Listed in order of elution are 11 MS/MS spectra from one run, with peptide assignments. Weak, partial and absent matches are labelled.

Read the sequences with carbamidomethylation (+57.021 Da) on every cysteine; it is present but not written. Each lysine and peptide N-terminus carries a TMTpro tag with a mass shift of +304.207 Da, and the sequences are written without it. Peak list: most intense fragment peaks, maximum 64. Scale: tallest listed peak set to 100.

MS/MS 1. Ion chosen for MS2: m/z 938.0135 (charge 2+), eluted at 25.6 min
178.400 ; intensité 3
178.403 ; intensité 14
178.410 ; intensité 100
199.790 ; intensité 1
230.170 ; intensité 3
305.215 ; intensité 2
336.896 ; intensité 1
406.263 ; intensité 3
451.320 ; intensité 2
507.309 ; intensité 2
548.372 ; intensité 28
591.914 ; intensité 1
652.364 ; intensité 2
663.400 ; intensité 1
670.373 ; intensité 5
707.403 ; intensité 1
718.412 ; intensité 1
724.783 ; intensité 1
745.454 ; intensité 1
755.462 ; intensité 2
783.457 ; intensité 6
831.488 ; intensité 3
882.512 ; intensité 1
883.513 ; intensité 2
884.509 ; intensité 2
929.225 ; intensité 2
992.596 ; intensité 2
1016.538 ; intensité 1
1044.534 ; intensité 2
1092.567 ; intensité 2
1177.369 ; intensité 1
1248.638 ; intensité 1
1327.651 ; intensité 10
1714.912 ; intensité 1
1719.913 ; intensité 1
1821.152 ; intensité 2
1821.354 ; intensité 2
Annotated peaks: 451.320 (y1 +K), 548.372 (y2 +P), 663.400 (y3 +D), 831.488 (y5 +PA), 1092.567 (y7 +TC), 406.263 (b1 +T), 507.309 (b2 +T), 670.373 (b3 +Y), 783.457 (b4 +I), 884.509 (b5 +T), 1044.534 (b6 +C), 1327.651 (b9 +PAD), 652.364 (b3-H2O), 755.462 (a4), 1016.538 (a6), 305.215 (whole tag)
Likeliest peptide: TTYITCPADPK
Estimated confidence: confident
PTMs: only the fixed ones
Calculated mass: 1874.0105 Da
Mass error: +1.0 ppm
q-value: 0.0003
Cleavage: one end was not made by the enzyme
Order taken from the database: P7-A8

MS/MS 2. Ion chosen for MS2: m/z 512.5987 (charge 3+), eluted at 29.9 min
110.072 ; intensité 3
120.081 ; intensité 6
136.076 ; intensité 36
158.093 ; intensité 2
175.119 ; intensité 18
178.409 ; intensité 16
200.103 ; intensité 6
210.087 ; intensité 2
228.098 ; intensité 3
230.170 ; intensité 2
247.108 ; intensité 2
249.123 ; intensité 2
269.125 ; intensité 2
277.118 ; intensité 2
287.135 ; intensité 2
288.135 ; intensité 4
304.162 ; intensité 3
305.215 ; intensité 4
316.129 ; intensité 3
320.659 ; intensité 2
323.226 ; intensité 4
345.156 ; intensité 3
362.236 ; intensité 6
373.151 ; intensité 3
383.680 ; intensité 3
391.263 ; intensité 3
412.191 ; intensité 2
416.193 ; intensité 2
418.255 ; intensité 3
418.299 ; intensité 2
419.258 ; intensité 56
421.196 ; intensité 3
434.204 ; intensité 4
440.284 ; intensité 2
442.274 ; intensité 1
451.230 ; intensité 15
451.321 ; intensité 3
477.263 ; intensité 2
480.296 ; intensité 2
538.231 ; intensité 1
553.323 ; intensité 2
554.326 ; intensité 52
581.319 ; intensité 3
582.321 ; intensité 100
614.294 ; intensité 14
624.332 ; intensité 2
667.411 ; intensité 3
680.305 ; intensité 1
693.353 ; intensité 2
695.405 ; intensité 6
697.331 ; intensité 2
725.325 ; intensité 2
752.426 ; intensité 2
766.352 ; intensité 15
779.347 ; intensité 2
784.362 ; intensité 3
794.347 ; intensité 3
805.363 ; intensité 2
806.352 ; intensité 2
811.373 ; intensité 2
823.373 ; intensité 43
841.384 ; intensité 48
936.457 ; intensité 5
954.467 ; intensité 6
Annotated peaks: 175.119 (y1 +R), 304.162 (y2 +E), 451.230 (y3 +F), 614.294 (y4 +Y), 697.331 (y5 +T[-18.0106]), 784.362 (y6 +S), 841.384 (y7 +G), 421.196 (y7++), 954.467 (y8 +I), 362.236 (b1 +G), 419.258 (b2 +G), 582.321 (b3 +Y), 695.405 (b4 +I), 752.426 (b5 +G), 158.093 (y1-NH3), 287.135 (y2-NH3), 434.204 (y3-NH3), 680.305 (y5-NH3), 766.352 (y6-H2O), 383.680 (y6-H2O++), 823.373 (y7-H2O), 412.191 (y7-H2O++), 936.457 (y8-H2O), 391.263 (a2), 554.326 (a3), 667.411 (a4), 210.087 (GST[-18.0106]-H2O internal), 228.098 (GST[-18.0106] internal), 247.108 (T[-18.0106]Y internal), 249.123 (FE-CO internal), 277.118 (FE internal), 120.081 (imm. F), 136.076 (imm. Y), 305.215 (whole tag)
Likeliest peptide: GGYIGST[-18.0106]YFER
Estimated confidence: fairly confident
PTMs: dehydration on T7
Calculated mass: 1534.7741 Da
Mass error: +0.1 ppm
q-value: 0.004
Order taken from the database: none

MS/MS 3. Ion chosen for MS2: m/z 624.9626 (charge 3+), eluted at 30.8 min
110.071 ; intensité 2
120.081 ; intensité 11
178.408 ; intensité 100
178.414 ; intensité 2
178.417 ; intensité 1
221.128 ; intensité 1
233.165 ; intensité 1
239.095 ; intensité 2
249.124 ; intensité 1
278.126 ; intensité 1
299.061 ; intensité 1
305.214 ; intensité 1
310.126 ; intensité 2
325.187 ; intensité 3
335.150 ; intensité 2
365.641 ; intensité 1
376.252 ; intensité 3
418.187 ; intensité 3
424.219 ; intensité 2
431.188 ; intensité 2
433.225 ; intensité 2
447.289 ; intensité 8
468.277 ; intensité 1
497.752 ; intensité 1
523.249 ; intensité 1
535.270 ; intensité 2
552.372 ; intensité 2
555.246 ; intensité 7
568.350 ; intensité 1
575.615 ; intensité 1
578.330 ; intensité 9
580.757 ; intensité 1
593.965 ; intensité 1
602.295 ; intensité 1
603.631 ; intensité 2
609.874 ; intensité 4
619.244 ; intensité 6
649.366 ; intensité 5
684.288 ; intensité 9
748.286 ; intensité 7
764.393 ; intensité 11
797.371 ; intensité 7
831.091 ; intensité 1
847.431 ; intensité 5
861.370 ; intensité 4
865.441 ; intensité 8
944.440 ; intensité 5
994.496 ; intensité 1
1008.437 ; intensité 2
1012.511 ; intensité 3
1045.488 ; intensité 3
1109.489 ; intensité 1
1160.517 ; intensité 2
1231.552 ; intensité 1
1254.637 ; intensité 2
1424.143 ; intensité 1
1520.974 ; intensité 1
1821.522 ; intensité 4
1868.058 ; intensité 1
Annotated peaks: 335.150 (y2 +CR), 619.244 (y4 +HM[+15.9949]), 310.126 (y4++), 748.286 (y5 +E), 861.370 (y6 +L), 431.188 (y6++), 1008.437 (y7 +F), 1109.489 (y8 +T), 555.246 (y8++), 376.252 (b1 +A), 447.289 (b2 +A), 578.330 (b3 +M), 649.366 (b4 +A), 764.393 (b5 +D), 865.441 (b6 +T), 1012.511 (b7 +F), 1254.637 (b9 +LE), 418.187 (y3-CH4SO), 278.126 (y4-CH4SO++), 684.288 (y5-CH4SO), 365.641 (y5-H2O++), 797.371 (y6-CH4SO), 944.440 (y7-CH4SO), 1045.488 (y8-CH4SO), 523.249 (y8-CH4SO++), 1160.517 (y9-CH4SO), 1231.552 (y10-CH4SO), 847.431 (b6-H2O), 994.496 (b7-H2O), 603.631 (prec-CH4SO+++), 110.071 (imm. H), 120.081 (imm. F), 305.214 (whole tag)
Likeliest peptide: AAMADTFLEHM[+15.9949]CR
Estimated confidence: confident
PTMs: oxidation on M11
Calculated mass: 1871.8653 Da
Mass error: +0.4 ppm
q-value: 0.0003
Cleavage: one end was not made by the enzyme
Order taken from the database: H10-M11, C12-R13

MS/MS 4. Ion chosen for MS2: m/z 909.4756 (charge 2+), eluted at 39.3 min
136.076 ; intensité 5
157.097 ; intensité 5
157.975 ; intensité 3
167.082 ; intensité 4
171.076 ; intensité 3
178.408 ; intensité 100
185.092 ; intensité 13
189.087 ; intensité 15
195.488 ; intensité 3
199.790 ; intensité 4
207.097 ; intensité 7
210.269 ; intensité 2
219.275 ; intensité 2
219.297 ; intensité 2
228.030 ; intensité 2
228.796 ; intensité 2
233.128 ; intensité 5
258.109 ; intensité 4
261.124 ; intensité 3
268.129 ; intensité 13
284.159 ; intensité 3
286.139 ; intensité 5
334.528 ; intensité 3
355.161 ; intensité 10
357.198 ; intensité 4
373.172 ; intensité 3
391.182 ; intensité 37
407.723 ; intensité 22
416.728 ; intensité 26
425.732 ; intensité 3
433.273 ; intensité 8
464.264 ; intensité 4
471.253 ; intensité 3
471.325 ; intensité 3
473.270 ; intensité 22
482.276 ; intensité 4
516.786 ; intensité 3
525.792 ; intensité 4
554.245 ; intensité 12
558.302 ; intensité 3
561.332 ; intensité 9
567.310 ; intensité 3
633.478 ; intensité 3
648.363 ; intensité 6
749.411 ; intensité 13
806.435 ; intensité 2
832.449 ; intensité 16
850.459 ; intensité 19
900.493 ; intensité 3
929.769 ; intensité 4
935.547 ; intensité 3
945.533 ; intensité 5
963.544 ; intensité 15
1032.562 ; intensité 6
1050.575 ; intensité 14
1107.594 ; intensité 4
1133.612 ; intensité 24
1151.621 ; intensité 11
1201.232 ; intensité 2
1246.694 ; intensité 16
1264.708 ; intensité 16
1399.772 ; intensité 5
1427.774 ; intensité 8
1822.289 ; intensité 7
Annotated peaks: 207.097 (y2 +TS), 391.182 (y4 +PS), 554.245 (y5 +Y), 433.273 (b1 +Q), 561.332 (b2 +Q), 648.363 (b3 +S), 749.411 (b4 +T), 850.459 (b5 +T), 963.544 (b6 +L), 1050.575 (b7 +S), 1151.621 (b8 +T), 1264.708 (b9 +L), 1427.774 (b10 +Y), 189.087 (y2-H2O), 373.172 (y4-H2O), 832.449 (b5-H2O), 945.533 (b6-H2O), 1032.562 (b7-H2O), 1133.612 (b8-H2O), 1246.694 (b9-H2O), 935.547 (a6), 1399.772 (a10), 157.097 (PS-CO internal), 167.082 (PS-H2O internal), 185.092 (PS internal), 233.128 (YP-CO internal), 261.124 (YP internal), 268.129 (PST-H2O internal), 286.139 (PST internal), 136.076 (imm. Y)
Likeliest peptide: QQSTTLSTLYPSTS
Estimated confidence: confident
PTMs: only the fixed ones
Calculated mass: 1816.9379 Da
Mass error: -0.7 ppm
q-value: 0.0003
Cleavage: one end was not made by the enzyme
Order taken from the database: P11-S12, T13-S14

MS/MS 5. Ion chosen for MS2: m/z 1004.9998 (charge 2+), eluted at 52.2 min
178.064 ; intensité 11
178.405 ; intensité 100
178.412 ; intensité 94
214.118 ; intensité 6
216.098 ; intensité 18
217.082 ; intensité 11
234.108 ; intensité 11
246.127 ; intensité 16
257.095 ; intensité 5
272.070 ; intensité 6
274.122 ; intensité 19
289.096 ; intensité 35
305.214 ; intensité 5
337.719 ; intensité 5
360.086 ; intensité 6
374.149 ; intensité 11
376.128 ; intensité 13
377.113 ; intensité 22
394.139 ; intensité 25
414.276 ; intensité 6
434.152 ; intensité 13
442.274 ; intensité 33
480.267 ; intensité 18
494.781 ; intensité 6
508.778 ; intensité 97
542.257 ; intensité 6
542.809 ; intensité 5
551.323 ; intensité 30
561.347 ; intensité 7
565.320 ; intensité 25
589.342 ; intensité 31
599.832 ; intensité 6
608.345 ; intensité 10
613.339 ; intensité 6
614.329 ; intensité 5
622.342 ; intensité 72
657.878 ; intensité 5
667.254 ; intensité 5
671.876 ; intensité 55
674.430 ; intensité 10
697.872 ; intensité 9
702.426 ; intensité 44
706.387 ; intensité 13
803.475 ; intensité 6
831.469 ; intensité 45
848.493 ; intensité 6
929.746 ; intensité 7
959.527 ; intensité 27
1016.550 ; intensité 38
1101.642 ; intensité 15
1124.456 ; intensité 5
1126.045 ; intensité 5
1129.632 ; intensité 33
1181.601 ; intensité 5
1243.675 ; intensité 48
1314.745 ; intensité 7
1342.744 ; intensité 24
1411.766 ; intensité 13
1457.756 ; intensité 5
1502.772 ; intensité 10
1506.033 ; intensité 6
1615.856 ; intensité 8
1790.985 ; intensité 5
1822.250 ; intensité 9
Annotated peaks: 234.108 (y2 +QS), 394.139 (y3 +C), 667.254 (y5 +CL), 442.274 (b1 +H), 589.342 (b2 +F), 702.426 (b3 +I), 831.469 (b4 +E), 959.527 (b5 +Q), 1016.550 (b6 +G), 1129.632 (b7 +I), 565.320 (b7++), 1243.675 (b8 +N), 622.342 (b8++), 1342.744 (b9 +V), 671.876 (b9++), 1502.772 (b10 +C), 1615.856 (b11 +L), 216.098 (y2-H2O), 217.082 (y2-NH3), 376.128 (y3-H2O), 377.113 (y3-NH3), 613.339 (b8-H2O++), 414.276 (a1), 561.347 (a2), 674.430 (a3), 803.475 (a4), 1101.642 (a7), 1314.745 (a9), 214.118 (NV internal), 246.127 (CL-CO internal), 274.122 (CL internal), 289.096 (CQ internal), 374.149 (NVC internal), 434.152 (CLC internal), 305.214 (whole tag)
Likeliest peptide: HFIEQGINVCLCQS
Estimated confidence: confident
PTMs: only the fixed ones
Calculated mass: 2007.9831 Da
Mass error: +1.0 ppm
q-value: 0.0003
Cleavage: one end was not made by the enzyme
Order taken from the database: Q13-S14

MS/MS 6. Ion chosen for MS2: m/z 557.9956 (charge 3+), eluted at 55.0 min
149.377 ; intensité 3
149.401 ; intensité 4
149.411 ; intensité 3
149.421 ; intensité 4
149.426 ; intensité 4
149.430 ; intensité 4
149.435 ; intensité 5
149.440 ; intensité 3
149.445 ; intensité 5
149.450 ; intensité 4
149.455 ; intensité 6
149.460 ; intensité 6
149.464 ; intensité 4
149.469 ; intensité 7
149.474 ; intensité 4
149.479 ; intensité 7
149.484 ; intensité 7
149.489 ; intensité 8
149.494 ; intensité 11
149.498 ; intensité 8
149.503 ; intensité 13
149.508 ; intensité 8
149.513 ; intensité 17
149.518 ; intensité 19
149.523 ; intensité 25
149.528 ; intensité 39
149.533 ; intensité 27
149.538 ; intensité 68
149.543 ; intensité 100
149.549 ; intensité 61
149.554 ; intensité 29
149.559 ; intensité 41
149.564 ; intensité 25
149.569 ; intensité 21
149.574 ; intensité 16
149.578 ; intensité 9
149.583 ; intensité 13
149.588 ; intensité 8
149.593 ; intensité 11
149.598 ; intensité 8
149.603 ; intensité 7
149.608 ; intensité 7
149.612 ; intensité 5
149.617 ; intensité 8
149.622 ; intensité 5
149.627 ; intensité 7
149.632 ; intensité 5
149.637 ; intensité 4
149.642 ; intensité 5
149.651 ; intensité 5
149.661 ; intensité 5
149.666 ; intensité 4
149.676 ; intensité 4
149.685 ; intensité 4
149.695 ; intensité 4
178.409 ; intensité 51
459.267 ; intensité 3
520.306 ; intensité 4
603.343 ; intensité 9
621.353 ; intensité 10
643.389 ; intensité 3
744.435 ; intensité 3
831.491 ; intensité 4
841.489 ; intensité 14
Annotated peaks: 459.267 (y5), 643.389 (y7 +AL), 744.435 (y8 +T), 841.489 (y9 +P), 520.306 (b3 +GSA), 621.353 (b4 +T), 831.491 (b6 +PL), 603.343 (b4-H2O)
Likeliest peptide: GSATPLPTALGLGGR
Estimated confidence: leaning

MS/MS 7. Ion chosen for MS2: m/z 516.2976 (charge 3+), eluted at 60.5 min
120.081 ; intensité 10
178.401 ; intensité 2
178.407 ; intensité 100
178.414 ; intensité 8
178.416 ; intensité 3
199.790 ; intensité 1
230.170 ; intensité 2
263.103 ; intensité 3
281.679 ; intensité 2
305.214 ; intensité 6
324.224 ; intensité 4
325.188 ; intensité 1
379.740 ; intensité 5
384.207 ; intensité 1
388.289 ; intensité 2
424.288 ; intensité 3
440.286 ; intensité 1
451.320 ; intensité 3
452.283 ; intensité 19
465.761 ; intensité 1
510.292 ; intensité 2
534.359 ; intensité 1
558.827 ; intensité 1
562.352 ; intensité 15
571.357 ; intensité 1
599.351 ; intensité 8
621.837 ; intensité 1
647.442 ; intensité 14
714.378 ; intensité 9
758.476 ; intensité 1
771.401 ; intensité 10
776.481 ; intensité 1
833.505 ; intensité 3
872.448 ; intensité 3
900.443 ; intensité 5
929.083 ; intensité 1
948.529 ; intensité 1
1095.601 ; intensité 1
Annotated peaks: 451.320 (y1 +K), 534.359 (y2 +T[-18.0106]), 647.442 (y3 +L), 324.224 (y3++), 776.481 (y4 +E), 833.505 (y5 +G), 948.529 (y6 +D), 1095.601 (y7 +F), 452.283 (b1 +F), 599.351 (b2 +F), 714.378 (b3 +D), 771.401 (b4 +G), 900.443 (b5 +E), 758.476 (y4-H2O), 379.740 (y4-H2O++), 465.761 (y6-H2O++), 424.288 (a1), 571.357 (a2), 872.448 (a5), 510.292 (prec-H2O+++), 263.103 (FD internal), 120.081 (imm. F), 305.214 (whole tag)
Likeliest peptide: FFDGELT[-18.0106]K
Estimated confidence: fairly confident
PTMs: dehydration on T7
Calculated mass: 1545.8688 Da
Mass error: +1.4 ppm
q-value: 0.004
Order taken from the database: none

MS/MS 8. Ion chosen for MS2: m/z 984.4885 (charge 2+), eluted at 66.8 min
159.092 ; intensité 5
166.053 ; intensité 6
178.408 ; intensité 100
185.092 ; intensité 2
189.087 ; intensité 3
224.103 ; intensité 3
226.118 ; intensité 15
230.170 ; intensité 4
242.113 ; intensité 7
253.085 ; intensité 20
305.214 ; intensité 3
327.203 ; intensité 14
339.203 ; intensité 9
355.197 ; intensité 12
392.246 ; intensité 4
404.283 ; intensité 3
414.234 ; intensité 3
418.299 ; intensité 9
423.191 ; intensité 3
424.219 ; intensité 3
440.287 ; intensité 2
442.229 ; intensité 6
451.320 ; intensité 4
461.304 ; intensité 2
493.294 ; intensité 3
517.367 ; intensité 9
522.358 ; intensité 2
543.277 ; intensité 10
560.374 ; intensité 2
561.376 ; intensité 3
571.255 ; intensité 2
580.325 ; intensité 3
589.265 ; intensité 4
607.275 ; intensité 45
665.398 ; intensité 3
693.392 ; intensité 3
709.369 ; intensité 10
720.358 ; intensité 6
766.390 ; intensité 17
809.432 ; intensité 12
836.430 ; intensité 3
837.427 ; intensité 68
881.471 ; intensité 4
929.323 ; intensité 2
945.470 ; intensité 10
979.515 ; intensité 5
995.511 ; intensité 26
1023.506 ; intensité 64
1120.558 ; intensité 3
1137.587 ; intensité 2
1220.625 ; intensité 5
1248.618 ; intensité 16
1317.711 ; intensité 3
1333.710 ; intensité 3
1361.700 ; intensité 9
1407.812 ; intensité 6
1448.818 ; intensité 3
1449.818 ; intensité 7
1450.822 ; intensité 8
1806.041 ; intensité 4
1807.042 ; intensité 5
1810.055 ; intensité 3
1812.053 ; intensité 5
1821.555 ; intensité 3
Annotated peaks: 166.053 (y1 +M[+15.9949]), 253.085 (y2 +S), 423.191 (y4 +GL), 607.275 (y6 +PS), 720.358 (y7 +L), 945.470 (y9 +PQ), 392.246 (b1 +S), 493.294 (b2 +T), 580.325 (b3 +S), 709.369 (b4 +E), 766.390 (b5 +G), 837.427 (b6 +A), 1023.506 (b7 +W), 1120.558 (b8 +P), 1248.618 (b9 +Q), 1361.700 (b10 +L), 189.087 (y2-CH4SO), 543.277 (y6-CH4SO), 589.265 (y6-H2O), 881.471 (y9-CH4SO), 809.432 (a6), 995.511 (a7), 1220.625 (a9), 1333.710 (a10), 185.092 (PS internal), 224.103 (PSG-H2O internal), 226.118 (PQ internal), 242.113 (PSG internal), 339.203 (PQL internal), 355.197 (LPSG internal), 442.229 (PSGLS internal), 159.092 (imm. W), 305.214 (whole tag)
Likeliest peptide: STSEGAWPQLPSGLSM[+15.9949]
Estimated confidence: confident
PTMs: oxidation on M16
Calculated mass: 1966.9631 Da
Mass error: -0.3 ppm
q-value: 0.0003
Cleavage: one end was not made by the enzyme
Order taken from the database: P11-S12, G13-L14

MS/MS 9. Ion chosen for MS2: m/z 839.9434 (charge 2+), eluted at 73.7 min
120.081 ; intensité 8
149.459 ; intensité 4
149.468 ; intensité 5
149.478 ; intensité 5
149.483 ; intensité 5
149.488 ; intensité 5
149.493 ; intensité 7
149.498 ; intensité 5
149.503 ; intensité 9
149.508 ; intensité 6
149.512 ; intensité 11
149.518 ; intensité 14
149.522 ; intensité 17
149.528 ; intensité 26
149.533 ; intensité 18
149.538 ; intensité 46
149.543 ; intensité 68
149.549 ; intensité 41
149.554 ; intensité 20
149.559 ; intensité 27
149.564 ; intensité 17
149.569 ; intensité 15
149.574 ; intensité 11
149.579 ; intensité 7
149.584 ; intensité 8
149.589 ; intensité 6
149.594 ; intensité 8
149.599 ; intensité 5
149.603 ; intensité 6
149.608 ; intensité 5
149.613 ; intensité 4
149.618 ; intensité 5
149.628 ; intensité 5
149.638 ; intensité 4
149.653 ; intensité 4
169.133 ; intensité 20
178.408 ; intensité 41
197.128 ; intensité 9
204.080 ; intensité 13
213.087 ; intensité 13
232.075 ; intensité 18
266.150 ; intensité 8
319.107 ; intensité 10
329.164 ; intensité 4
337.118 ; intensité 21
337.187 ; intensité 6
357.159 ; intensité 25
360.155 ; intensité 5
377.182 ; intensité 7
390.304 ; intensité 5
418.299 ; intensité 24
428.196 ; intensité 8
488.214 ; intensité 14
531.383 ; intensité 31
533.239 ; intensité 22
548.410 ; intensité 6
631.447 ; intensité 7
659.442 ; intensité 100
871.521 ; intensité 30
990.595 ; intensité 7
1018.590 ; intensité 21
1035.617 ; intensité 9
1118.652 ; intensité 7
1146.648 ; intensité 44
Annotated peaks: 337.118 (y3 +CAS), 533.239 (y5 +PV), 418.299 (b1 +L), 531.383 (b2 +L), 659.442 (b3 +Q), 871.521 (b5 +PD), 1018.590 (b6 +F), 1146.648 (b7 +Q), 319.107 (y3-H2O), 390.304 (a1), 631.447 (a3), 990.595 (a6), 1118.652 (a7), 357.159 (PVC internal), 360.155 (PDF internal), 428.196 (PVCA internal), 488.214 (QPDF internal), 120.081 (imm. F)
Likeliest peptide: LLQPDFQPVCAS
Estimated confidence: confident
PTMs: only the fixed ones
Calculated mass: 1677.8721 Da
Mass error: +0.1 ppm
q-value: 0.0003
Cleavage: one end was not made by the enzyme
Order taken from the database: P4-D5, P8-V9, C10-S12

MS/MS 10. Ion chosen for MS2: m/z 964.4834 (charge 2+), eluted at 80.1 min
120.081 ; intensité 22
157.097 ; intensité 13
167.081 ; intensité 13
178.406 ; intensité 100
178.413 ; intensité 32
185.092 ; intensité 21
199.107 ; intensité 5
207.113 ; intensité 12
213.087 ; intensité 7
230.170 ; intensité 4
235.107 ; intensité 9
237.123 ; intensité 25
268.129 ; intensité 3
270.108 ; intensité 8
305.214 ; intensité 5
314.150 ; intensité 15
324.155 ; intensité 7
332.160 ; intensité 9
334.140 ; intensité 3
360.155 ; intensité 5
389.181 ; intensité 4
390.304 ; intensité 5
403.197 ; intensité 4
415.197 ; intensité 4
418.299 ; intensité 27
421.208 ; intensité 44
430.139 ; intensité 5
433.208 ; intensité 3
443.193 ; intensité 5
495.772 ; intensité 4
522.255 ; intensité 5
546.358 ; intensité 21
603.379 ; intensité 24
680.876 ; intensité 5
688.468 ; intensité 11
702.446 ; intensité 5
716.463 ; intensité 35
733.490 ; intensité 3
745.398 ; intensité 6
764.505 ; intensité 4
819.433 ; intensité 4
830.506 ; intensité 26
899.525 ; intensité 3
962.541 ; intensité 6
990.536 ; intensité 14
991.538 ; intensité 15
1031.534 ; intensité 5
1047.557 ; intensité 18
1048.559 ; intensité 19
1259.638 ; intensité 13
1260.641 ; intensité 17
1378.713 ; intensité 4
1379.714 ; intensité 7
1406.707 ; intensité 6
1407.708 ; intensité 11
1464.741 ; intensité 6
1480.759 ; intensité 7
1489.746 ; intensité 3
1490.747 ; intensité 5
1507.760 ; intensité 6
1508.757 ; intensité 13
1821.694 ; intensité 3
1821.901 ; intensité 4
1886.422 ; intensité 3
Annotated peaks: 237.123 (y2 +FA), 324.155 (y3 +S), 421.208 (y4 +P), 522.255 (y5 +T), 418.299 (b1 +L), 546.358 (b2 +Q), 603.379 (b3 +G), 716.463 (b4 +I), 830.506 (b5 +N), 990.536 (b6 +C), 1047.557 (b7 +G), 1259.638 (b9 +PD), 1406.707 (b10 +F), 1507.760 (b11 +T), 403.197 (y4-H2O), 1489.746 (b11-H2O), 390.304 (a1), 688.468 (a4), 962.541 (a6), 1378.713 (a10), 157.097 (PS-CO internal), 167.081 (PS-H2O internal), 185.092 (PS internal), 199.107 (TP internal), 207.113 (SF-CO internal), 213.087 (PD internal), 235.107 (SF internal), 270.108 (GPD internal), 314.150 (PSF-H2O internal), 332.160 (PSF internal), 360.155 (PDF internal), 430.139 (CGPD internal), 433.208 (FTPS internal), 120.081 (imm. F), 305.214 (whole tag), 991.538 (b6 M+1), 1048.559 (b7 M+1), 1260.641 (b9 M+1), 1490.747 (b11-H2O M+1)
Likeliest peptide: LQGINCGPDFTPSFA
Estimated confidence: confident
PTMs: only the fixed ones
Calculated mass: 1926.9470 Da
Mass error: +2.7 ppm
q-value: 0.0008
Cleavage: one end was not made by the enzyme
Order taken from the database: P8-D9, F14-A15

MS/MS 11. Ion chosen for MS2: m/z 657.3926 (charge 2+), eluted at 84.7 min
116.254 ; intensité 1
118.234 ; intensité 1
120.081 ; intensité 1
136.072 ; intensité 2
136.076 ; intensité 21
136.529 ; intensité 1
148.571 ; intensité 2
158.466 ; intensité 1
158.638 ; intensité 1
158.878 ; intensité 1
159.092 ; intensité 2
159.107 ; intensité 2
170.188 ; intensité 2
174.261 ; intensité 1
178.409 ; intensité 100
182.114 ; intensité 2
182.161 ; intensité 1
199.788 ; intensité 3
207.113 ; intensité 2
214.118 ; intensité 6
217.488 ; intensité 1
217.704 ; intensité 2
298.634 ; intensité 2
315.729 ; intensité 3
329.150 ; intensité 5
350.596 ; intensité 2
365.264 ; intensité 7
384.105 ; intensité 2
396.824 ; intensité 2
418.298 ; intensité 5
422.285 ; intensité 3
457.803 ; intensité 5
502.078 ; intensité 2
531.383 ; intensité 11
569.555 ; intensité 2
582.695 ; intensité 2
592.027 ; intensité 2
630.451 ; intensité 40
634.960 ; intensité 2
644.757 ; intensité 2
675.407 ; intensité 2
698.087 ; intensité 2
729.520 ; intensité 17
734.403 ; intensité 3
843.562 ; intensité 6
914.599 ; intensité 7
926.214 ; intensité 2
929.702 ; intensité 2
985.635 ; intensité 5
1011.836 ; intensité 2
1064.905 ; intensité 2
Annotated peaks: 329.150 (y2 +YF), 418.298 (b1 +I), 531.383 (b2 +L), 630.451 (b3 +V), 729.520 (b4 +V), 843.562 (b5 +N), 914.599 (b6 +A), 985.635 (b7 +A), 120.081 (imm. F), 136.076 (imm. Y)
Likeliest peptide: ILVVNAAYF
Estimated confidence: confident
PTMs: only the fixed ones
Calculated mass: 1312.7716 Da
Mass error: -0.7 ppm
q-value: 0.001
Cleavage: one end was not made by the enzyme
Order taken from the database: Y8-F9

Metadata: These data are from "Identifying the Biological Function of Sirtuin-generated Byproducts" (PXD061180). Sample organism: Homo sapiens. Recorded for this sample: strain: HCT116; material: cell lysate; extract: soluble fraction after 48-58 °C heat gradient; multiplexed treatments: water control, O-acetyl-ADP-ribose, ADP-ribose, nicotinamide, NAD, AMP (1 mM each). The digestion used trypsin. Spectra from Orbitrap Fusion Lumos, fragmentation method HCD.